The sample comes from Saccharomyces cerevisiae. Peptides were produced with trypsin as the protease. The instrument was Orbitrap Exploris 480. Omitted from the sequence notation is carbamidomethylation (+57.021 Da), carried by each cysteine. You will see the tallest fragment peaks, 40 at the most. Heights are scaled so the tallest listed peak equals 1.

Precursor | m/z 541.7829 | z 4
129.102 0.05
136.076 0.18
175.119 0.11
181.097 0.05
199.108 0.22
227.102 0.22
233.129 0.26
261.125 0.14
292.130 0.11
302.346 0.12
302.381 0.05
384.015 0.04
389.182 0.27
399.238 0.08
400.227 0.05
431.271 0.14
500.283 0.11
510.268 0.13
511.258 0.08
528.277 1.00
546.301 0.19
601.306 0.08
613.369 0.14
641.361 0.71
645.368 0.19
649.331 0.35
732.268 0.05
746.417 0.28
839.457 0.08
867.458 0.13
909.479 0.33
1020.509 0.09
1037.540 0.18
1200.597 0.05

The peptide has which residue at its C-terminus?
That is arginine (R).

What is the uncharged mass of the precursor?
2163.102 Da; that is (m/z − 1.00728) times 4.

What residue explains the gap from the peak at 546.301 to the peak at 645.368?
The gap comes to 99.067. The residue that fits is valine (V), residue mass 99.068.

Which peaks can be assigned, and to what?
175.119 = y1+ +R; 431.271 = y3+ +QK; 546.301 = y4+ +D; 645.368 = y5+ +V; 746.417 = y6+ +T; 909.479 = y7+ +Y; 1037.540 = y8+ +Q; 1200.597 = y9+ +Y; 649.331 = y10++ +P; 399.238 = b3+ +ERI; 528.277 = b4+ +E; 641.361 = b5+ +I; 867.458 = b7+ +PE; 1020.509 = y8-NH3+; 510.268 = b4-H2O+; 500.283 = a4+; 613.369 = a5+; 839.457 = a7+; 199.108 = int. PE-CO; 227.102 = int. PE; 233.129 = int. PY-CO; 261.125 = int. PY; 292.130 = int. YQ; 389.182 = int. PYQ; 136.076 = Y immonium

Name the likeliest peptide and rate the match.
{"ERIEIPEPYQYTVDQKR": "99%"}

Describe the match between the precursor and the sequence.
m/z (calc) = 541.7813; error = +3.0 ppm.

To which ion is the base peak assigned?
Peak at m/z 528.277, assigned b4+: the first 4 residues (ERIE), charge 1+.

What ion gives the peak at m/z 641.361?
Ion b5+ is the peak at m/z 641.361: the first 5 residues (ERIEI), charge 1+.

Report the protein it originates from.
2-oxoglutarate dehydrogenase, mitochondrial (KGD1, P20967), residues 230 to 246.